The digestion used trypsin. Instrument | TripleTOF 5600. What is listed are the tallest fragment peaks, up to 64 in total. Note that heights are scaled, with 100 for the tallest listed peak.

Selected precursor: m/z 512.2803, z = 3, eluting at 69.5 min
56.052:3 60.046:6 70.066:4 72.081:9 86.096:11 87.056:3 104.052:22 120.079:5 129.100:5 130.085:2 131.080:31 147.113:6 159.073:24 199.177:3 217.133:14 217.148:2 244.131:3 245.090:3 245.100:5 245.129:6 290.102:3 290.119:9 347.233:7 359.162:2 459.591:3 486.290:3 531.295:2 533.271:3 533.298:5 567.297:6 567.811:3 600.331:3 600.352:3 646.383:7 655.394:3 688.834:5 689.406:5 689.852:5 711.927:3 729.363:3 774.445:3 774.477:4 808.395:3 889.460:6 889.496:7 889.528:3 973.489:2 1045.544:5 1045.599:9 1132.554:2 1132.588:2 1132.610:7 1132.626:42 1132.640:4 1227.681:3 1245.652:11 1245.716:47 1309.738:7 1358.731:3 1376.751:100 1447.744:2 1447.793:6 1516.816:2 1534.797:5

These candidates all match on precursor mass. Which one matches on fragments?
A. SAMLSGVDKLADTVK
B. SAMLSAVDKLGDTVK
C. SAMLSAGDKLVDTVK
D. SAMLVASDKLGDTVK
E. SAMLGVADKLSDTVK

A, which is SAMLSGVDKLADTVK.

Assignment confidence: very high, 99%
Assignments:
147.113,y1+
347.233,y3+
533.298,y5+
646.383,y6+
774.477,y7+
889.496,y8+
1045.599,y10+
1132.626,y11+
1245.716,y12+
1376.751,y13+
459.591,y13+++
1447.793,y14+
290.119,b3+
889.460,b9+
129.100,y1-H2O+
130.085,y1-NH3+
1358.731,y13-H2O+
60.046,a1+
131.080,a2+
244.131,internal-DK
245.129,internal-ML
359.162,internal-SGVD
72.081,V immonium
86.096,L/I immonium
104.052,M immonium